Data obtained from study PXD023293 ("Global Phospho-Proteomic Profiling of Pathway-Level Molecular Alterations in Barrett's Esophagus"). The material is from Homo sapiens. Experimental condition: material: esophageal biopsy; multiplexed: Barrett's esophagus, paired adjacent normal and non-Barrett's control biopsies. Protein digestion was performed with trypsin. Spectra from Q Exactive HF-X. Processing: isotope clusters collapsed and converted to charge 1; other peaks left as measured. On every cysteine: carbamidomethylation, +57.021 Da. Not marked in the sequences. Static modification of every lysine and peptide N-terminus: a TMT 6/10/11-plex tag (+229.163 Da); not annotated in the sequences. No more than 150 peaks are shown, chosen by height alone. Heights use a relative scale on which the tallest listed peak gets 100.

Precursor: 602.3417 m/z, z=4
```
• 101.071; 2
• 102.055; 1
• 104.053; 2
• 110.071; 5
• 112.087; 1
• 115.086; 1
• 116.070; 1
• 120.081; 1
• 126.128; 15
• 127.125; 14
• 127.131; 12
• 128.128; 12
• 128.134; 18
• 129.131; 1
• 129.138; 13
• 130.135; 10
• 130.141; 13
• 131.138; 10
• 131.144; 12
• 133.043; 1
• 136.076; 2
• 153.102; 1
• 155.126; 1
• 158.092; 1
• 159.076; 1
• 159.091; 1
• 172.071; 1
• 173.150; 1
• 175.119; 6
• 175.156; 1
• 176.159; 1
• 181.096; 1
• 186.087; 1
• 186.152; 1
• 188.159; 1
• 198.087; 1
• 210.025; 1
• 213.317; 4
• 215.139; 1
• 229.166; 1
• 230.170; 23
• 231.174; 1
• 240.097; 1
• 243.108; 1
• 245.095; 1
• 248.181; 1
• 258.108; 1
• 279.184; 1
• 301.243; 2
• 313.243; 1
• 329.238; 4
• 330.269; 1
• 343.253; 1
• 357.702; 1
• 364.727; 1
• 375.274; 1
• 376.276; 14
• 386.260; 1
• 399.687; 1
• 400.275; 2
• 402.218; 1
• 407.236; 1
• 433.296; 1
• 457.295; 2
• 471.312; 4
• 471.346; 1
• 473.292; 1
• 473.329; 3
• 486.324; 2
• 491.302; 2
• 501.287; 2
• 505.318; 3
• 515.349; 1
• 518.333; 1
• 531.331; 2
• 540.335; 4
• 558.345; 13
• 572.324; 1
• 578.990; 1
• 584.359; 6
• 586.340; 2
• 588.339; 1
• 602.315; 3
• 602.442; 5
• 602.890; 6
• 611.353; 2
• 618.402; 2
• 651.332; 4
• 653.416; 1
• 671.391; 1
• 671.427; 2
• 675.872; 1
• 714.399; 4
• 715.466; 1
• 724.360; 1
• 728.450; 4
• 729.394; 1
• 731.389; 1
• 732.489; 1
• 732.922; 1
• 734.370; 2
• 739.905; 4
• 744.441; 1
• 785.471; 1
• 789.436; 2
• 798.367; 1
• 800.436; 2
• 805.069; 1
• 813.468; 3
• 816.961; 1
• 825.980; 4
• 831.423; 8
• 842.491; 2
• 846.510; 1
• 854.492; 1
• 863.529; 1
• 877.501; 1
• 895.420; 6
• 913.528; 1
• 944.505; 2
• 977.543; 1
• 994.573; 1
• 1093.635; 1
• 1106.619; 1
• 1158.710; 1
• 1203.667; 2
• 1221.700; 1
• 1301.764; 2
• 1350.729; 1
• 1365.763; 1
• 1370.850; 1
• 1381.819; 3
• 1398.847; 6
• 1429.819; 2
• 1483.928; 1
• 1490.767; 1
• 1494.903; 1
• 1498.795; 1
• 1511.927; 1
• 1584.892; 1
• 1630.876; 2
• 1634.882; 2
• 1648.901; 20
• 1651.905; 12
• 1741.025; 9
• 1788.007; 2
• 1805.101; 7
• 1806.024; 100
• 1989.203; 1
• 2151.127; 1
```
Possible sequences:
1) VAASIGNAQKLPM[Oxidation]CDK, 99%
PTMs: oxidation on M13
Precursor error: -0.1 ppm
Share of listed intensity explained: 47%
Bonds covered: 15 of 15
Protein match: PDZ and LIM domain protein 1 (PDLIM1, O00151)
Residues: 247-262
Species: Homo sapiens
Order not shown by the fragments: none
Peak identities:
y1 +K 376.276
y2 +D 491.302
y3 +C 651.332
y4 +M[Oxidation] 798.367
y4²⁺ 399.687
y5 +P 895.420
y7 +KL 1365.763
b1 +V 329.238
b2 +A 400.275
b3 +A 471.312
b4 +S 558.345
b5 +I 671.427
b6 +G 728.450
b7 +N 842.491
b8 +A 913.528
b10 +QK 1398.847
b11 +L 1511.927
y2-H2O 473.292
y4-CH4SO 734.370
y5-CH4SO 831.423
y6-CH4SO 944.505
y7-CH4SO 1301.764
y8-CH4SO 1429.819
b4-H2O 540.335
b5-H2O 653.416
b10-NH3 1381.819
b11-NH3 1494.903
a1 301.243
a10 1370.850
a11 1483.928
parent-CH4SO⁴⁺ 586.340
parent²⁺ 1203.667
int. GNA 243.108
imm. Q 101.071
imm. M 104.053
imm. C(cam) 133.043
intact tag 230.170
reporter ion 126.128
reporter ion 127.125
reporter ion 127.131
reporter ion 128.128
reporter ion 128.134
reporter ion 129.131
reporter ion 129.138
reporter ion 130.135
reporter ion 130.141
reporter ion 131.138
reporter ion 131.144
intact tag iso1 231.174